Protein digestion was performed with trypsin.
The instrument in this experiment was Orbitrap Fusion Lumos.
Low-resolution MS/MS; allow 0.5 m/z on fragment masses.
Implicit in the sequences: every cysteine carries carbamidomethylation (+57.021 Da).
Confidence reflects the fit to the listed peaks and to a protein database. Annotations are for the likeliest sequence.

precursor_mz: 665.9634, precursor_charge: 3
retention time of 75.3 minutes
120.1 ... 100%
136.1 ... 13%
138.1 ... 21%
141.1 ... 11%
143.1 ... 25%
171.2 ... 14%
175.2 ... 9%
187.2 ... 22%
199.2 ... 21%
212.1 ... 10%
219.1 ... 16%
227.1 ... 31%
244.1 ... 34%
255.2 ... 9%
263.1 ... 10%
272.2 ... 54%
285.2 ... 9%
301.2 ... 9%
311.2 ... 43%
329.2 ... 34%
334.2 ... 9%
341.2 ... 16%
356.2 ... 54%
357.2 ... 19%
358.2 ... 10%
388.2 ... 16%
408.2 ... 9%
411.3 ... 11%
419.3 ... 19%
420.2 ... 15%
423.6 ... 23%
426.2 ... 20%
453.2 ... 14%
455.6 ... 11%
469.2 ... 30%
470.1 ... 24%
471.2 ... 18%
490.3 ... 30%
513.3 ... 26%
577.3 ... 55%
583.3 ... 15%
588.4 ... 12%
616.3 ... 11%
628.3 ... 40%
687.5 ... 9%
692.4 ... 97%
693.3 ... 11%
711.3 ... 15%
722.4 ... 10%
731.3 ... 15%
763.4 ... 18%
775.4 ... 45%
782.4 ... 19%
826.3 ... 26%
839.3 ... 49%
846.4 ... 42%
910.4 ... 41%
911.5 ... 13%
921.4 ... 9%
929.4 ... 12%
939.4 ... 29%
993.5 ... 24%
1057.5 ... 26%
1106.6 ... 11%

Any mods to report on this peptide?
Yes. Modification list: oxidation on M12 and oxidation on M16.

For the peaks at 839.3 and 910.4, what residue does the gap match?
Here the gap is 71.1, a match for alanine (A) with its residue mass of 71.0.

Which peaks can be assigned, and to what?
120.1: immonium F, 175.2: y1, 187.2: b2, 244.1: b3, 272.2: y2, 329.2: a4, 419.3: y3, 453.2: b5-H2O, 490.3: y4, 577.3: y5, 692.4: y6, 693.3: y6 13C, 763.4: y13++, 826.3: b8, 839.3: y7, 910.4: y8, 921.4: b9-H2O, 939.4: b9, 1057.5: y9

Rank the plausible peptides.
ADGINPEELFAM(ox)DSAM(ox)PR 99%

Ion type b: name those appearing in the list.
b2, b3, b8 and b9.